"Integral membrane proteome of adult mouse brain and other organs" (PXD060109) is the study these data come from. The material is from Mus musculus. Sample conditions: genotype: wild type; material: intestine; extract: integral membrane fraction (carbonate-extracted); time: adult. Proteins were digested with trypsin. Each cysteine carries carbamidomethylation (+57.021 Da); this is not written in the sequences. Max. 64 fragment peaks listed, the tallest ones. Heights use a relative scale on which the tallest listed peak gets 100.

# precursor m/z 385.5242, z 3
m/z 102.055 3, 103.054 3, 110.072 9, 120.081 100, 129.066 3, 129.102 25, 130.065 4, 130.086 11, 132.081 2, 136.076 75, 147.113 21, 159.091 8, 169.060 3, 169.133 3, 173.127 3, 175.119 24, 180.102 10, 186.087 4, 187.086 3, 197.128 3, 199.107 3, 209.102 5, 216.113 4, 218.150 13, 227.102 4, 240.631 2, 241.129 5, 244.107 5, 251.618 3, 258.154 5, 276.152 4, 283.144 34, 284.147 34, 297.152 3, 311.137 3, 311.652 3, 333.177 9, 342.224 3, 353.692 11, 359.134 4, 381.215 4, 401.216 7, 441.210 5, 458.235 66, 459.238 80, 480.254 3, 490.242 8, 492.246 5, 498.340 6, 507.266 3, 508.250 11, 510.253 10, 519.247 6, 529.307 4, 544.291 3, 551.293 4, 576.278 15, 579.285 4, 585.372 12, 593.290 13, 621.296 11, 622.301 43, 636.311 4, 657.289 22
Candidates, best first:
1. TRYSAGWDAK [99%]
Mods: none
Theoretical neutral mass: 1153.5516 Da
Error: -0.7 ppm
Bond coverage: 7 of 9
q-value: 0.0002
Neutral mass: 1153.551 Da
Order not shown by the fragments: T1-R2, Y3-S4
Peak assignments:
129.10  y1-H2O
130.09  y1-NH3
136.08  imm. Y
147.11  y1
159.09  imm. W
218.15  y2
241.13  b2-NH3
251.62  y4-NH3^2
258.15  b2
333.18  y3
359.13  int(GWD)
480.25  a4
490.24  b4-H2O
508.25  b4
519.25  y4
551.29  a5
576.28  y5
579.29  b5
636.31  b6